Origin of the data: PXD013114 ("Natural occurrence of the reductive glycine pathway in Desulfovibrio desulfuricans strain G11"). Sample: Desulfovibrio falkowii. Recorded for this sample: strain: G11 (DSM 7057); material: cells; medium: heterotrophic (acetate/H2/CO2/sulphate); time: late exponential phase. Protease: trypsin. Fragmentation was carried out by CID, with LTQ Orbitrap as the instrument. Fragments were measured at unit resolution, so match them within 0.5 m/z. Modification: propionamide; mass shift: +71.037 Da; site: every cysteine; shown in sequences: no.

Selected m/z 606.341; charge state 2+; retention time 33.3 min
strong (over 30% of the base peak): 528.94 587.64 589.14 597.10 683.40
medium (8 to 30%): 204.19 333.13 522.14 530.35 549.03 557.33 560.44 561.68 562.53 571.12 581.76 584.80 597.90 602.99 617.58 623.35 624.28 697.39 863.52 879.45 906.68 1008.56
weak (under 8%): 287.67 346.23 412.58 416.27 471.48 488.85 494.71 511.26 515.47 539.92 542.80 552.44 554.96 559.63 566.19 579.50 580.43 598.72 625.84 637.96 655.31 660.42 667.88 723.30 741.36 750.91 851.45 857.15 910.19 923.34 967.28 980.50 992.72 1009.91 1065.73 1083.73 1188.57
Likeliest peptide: DRAQLVPVEGK [0.99]
Intensity explained: 38% | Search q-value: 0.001 | Source protein: Trigger factor (tig, A0ABQ0E9B9) | Protein's organism: Desulfovibrio falkowii
Ions assigned:
- y2 +GK, 204.19
- y3 +E, 333.13
- y5 +PV, 528.94
- y7 +LV, 741.36
- y10++ +RAQ, 549.03
- b6, 683.40
- b8 +PV, 879.45
- b9 +E, 1008.56
- b10 +G, 1065.73
- y5-H2O, 511.26
- b5-H2O, 566.19
- p-H2O++, 597.10